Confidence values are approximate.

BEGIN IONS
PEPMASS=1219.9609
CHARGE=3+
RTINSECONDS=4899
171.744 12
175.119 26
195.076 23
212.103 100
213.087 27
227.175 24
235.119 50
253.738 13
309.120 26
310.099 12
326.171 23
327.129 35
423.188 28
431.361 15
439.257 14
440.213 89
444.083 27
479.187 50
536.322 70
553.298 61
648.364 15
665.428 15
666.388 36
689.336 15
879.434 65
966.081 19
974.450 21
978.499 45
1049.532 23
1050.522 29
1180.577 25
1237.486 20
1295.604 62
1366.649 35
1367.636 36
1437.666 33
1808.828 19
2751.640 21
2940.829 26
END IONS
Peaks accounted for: y(1) (175.119), y(4) (536.322), y(5)^2+ (326.171), y(7) (879.434), y(8) (978.499), y(9) (1049.532), y(10) (1180.577), y(11) (1295.604), y(12) (1366.649), y(13) (1437.666), b(2) (212.103), b(3) (327.129), b(4) (440.213), b(5) (553.298), b(6) (666.388), b(2)-17 (195.076), b(3)-18 (309.120), b(3)-17 (310.099), b(4)-17 (423.188), b(6)-18 (648.364), PD internal (213.087), IL internal (227.175), PH internal (235.119), PDIL internal (439.257), PHED internal (479.187), PDILLL internal (665.428)
Candidate: NPDILLLVGEPHEDPLVIQQAADMAVNNDFITR (confidence 90%)
Modifications: none
Calculated monoisotopic mass: 3656.8508 Da
Precursor error: +2.7 ppm
Share of listed intensity explained: 79%
Cleavages seen: 15 of 32
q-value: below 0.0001
Measured neutral mass: 3656.861 Da
Order taken from the database: N1-P2, L7-Q20, F30-T32

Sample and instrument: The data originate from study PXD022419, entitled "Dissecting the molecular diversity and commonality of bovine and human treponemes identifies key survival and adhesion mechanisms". Recorded for this sample: material: cell pellet. Protein cleavage by trypsin. Measurements were performed with Q Exactive as the instrument.